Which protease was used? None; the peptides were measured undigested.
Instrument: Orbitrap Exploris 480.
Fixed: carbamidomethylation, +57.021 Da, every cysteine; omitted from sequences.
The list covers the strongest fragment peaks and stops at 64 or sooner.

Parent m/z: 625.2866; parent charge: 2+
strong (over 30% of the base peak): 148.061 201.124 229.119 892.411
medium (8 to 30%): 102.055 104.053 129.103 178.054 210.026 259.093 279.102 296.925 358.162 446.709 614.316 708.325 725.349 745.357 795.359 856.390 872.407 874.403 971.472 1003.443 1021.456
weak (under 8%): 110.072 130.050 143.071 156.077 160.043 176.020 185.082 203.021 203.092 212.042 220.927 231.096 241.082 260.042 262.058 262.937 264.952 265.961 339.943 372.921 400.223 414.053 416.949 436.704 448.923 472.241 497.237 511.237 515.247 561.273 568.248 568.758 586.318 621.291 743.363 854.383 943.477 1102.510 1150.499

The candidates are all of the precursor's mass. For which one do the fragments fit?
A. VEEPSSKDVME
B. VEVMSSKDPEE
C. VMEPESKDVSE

Best fit: A
Matched b and y fragment ions: 15 for A, 6 for B and 3 for C.

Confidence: high
Explained peaks:
m/z 892.411: y8
m/z 229.119: b2
m/z 201.124: a2
m/z 148.061: y1
m/z 446.709: y8(2+)
m/z 971.472: b9
m/z 358.162: b3
m/z 104.053: imm. M
m/z 279.102: y2
m/z 1021.456: y9
m/z 614.316: internal-PSSKDV
m/z 1003.443: y9-H2O
m/z 102.055: imm. E
m/z 795.359: y7
m/z 872.407: b8
m/z 259.093: internal-EE
m/z 874.403: y8-H2O
m/z 708.325: y6
m/z 130.050: y1-H2O
m/z 400.223: internal-PSSK
m/z 1102.510: b10
m/z 515.247: internal-PSSKD
m/z 621.291: y5
m/z 1150.499: y10
m/z 241.082: internal-EE-H2O
m/z 436.704: b8(2+)
m/z 943.477: a9